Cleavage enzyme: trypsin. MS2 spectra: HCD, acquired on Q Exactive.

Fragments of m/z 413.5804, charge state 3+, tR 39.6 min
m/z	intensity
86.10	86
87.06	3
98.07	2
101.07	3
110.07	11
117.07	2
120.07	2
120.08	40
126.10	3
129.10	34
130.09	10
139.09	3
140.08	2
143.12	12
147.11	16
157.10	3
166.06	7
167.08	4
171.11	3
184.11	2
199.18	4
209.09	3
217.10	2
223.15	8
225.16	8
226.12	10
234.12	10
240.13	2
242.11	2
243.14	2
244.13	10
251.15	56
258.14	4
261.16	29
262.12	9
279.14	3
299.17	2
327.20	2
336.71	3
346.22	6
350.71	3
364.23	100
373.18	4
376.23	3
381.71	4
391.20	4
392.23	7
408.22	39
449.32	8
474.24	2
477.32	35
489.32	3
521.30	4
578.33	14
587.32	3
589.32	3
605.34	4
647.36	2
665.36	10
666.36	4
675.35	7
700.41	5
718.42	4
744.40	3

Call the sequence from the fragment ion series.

Precursor m/z 413.5804, charge 3+, neutral mass 1237.719 Da.

y-ion ladder, read starting at the C-terminus, from H2O plus a proton (19.018):
y1 147.11: +128.09 = K
y2 261.16: +114.05 = N
y3 408.22: +147.06 = F
y4 521.30: +113.08 = L/I
y5 578.33: +57.03 = G
y6 665.36: +87.03 = S
From: last y ion; to: whole peptide (MH+); difference: 573.37 = a gap, not read here

Starting from a proton (1.007), the b series reads from the N-terminus:
b2 251.15: +250.14 = a gap that could be H + L/I
b3 364.23: +113.08 = L/I
b4 477.32: +113.09 = L/I
b? 718.42: +241.10 = a gap, not read here

Given the precursor mass, the b ion at 477.32 and the y ion at 665.36 break bonds that are 97.05 apart: P

Sequence with mass gaps: <250.14>LLPSGLFNK. Mass does not tell L from I, so L stands for either.

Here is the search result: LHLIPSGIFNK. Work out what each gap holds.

250.14 Da is LH, whose residues add up to 250.143.
Its calculated mass is 1237.718 Da, and the precursor gives 1237.719.

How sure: near certain, 99%
Peak assignments:
147.11: y1
261.16: y2
408.22: y3
521.30: y4
578.33: y5
665.36: y6
381.71: y7++
251.15: b2
364.23: b3
477.32: b4
718.42: b7
129.10: y1-H2O
130.09: y1-NH3
243.14: y2-H2O
244.13: y2-NH3
391.20: y3-NH3
744.40: y7-H2O
346.22: b3-H2O
700.41: b7-H2O
350.71: b7-H2O++
223.15: a2
449.32: a4
143.12: int(GI-CO)
171.11: int(GI)
234.12: int(FN-CO)
240.13: int(SGI-H2O)
242.11: int(PSG)
258.14: int(SGI)
262.12: int(FN)
86.10: imm L/I
87.06: imm N
110.07: imm H
120.08: imm F